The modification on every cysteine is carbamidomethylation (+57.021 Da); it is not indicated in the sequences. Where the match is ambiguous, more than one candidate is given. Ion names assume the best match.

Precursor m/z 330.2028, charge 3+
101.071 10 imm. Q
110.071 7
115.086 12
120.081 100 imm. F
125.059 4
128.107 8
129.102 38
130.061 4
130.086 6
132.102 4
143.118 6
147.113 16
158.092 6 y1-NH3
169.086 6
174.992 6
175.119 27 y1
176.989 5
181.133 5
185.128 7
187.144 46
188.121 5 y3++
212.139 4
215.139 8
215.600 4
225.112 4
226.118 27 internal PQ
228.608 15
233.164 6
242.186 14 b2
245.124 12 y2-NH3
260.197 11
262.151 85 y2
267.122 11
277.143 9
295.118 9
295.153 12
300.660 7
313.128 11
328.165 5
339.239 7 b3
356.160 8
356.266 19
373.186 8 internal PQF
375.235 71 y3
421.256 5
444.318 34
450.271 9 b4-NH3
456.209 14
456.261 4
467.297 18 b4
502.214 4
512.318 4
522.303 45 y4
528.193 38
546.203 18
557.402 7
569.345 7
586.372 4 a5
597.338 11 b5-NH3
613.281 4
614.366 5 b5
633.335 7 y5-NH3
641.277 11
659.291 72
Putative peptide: KLPQFISR
Probability: 99%
Monoisotopic mass: 987.5866 Da
Intensity explained: 46%
Precursor neutral mass: 987.587 Da
Stretches of unproven order: K1-L2

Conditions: Sampled organism(s): Nicotiana benthamiana. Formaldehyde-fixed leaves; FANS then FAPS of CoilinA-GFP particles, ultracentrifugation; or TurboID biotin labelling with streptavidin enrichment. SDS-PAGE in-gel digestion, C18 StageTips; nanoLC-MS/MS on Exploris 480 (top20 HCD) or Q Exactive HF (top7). The sample: material: leaf nuclear fractions and isolated Cajal bodies; extract: fluorescence-activated sorted nuclei and particles, crosslink reversed; method: label-free, Orbitrap Exploris 480, top20 HCD; pooled peak list. Cleaved with trypsin. Processing: isotope clusters collapsed and converted to charge 1; other peaks left as measured.